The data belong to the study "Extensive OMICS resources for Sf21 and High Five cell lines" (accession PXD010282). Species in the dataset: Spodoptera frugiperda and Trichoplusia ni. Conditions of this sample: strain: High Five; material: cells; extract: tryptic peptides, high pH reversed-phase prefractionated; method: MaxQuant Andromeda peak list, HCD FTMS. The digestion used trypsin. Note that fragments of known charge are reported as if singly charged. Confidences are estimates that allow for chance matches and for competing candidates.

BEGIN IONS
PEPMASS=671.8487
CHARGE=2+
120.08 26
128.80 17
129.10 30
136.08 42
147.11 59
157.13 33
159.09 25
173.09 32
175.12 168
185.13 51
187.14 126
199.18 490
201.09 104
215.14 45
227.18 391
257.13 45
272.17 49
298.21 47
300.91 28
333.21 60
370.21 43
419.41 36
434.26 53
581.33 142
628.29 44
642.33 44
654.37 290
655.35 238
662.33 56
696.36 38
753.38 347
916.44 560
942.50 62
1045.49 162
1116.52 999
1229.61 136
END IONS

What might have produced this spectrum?
LLAEYGDFTSVK, probability 99%

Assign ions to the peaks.
mz,ion
1116.52,y10
916.44,y8
199.18,a2
227.18,b2
753.38,y7
1045.49,y9
581.33,y5
1229.61,y11
201.09,int(AE)
333.21,y3
147.11,y1
434.26,y4
185.13,int(LA)
298.21,b3
136.08,imm(Y)
696.36,y6
157.13,int(LA-CO)
173.09,int(AE-CO)
129.10,y1-H2O
120.08,imm(F)

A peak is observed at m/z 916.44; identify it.
The ion y8 accounts for m/z 916.44: the last 8 residues (YGDFTSVK), charge 1+.

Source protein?
NAD(+) kinase (SFRICE_023969, A0A2H1WUU3, Spodoptera frugiperda), residues 114 to 125 (not unique: other genes encoding it, 2).

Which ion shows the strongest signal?
Peak at m/z 1116.52, assigned y10: the last 10 residues (AEYGDFTSVK), charge 1+.